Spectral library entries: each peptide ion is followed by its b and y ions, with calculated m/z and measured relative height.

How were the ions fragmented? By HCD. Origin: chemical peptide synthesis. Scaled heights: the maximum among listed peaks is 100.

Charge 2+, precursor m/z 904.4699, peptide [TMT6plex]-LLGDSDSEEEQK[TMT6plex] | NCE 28
343.254 <100> <b1>
376.276 <55> <y1>
456.338 <48> <b2>
504.334 <45> <y2>
513.360 <14> <b3>
628.387 <85> <b4>
633.377 <30> <y3>
715.419 <8> <b5>
762.419 <26> <y4>
830.446 <63> <b6>
891.462 <10> <y5>
917.478 <10> <b7>
978.494 <55> <y6>
1046.520 <19> <b8>
1093.521 <10> <y7>
1175.563 <21> <b9>
1180.553 <50> <y8>
1295.580 <9> <y9>
1304.605 <20> <b10>
1352.601 <37> <y10>
1432.664 <14> <b11>
1465.686 <32> <y11>

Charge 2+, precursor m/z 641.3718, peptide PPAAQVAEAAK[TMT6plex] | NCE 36
195.113 <11> <b2>
266.150 <25> <b3>
337.187 <31> <b4>
376.276 <33> <y1>
447.313 <33> <y2>
465.246 <36> <b5>
518.350 <48> <y3>
564.314 <20> <b6>
592.845 <23> <y10++>
635.351 <10> <b7>
647.393 <43> <y4>
718.430 <100> <y5>
764.394 <8> <b8>
817.498 <45> <y6>
835.431 <4> <b9>
906.468 <2> <b10>
945.557 <16> <y7>
1016.594 <14> <y8>
1087.631 <11> <y9>
1184.684 <7> <y10>

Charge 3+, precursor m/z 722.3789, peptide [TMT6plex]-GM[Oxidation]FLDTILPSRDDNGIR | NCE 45
175.119 <88> <y1>
287.192 <26> <b1>
288.203 <7> <y2>
345.224 <9> <y3>
423.215 <1> <y7++>
434.227 <10> <b2>
459.267 <100> <y4>
515.257 <10> <y9++>
571.799 <6> <y10++>
574.294 <35> <y5>
581.295 <18> <b3>
628.341 <9> <y11++>
678.865 <31> <y12++>
689.321 <15> <y6>
694.380 <6> <b4>
736.379 <2> <y13++>
809.406 <12> <b5>
866.455 <6> <y15++>
910.454 <8> <b6>
1029.507 <6> <y9>

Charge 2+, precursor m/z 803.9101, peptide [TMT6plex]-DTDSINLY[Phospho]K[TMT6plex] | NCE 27
345.197 <34> <b1>
376.276 <21> <y1>
446.245 <11> <b2>
561.272 <100> <b3>
619.305 <16> <y2>
648.304 <14> <b4>
732.389 <15> <y3>
761.388 <31> <b5>
846.432 <39> <y4>
875.431 <14> <b6>
959.516 <6> <y5>
988.515 <9> <b7>
1046.548 <54> <y6>
1161.575 <5> <y7>
1231.545 <7> <b8>
1262.623 <14> <y8>